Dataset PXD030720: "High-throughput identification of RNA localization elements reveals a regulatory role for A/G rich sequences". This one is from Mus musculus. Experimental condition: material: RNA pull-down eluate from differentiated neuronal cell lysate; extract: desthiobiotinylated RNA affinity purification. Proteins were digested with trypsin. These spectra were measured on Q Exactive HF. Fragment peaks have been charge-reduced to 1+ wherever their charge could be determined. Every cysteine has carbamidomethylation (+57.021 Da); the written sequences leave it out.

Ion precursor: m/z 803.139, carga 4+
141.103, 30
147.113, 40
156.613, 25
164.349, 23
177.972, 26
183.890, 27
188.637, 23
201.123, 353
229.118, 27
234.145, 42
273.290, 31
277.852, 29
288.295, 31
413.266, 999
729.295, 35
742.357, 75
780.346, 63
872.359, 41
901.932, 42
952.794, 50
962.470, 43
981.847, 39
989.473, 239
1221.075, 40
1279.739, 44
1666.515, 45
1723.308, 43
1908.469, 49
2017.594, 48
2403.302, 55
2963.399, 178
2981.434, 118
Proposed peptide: unknown
Observed mass: 3208.527 Da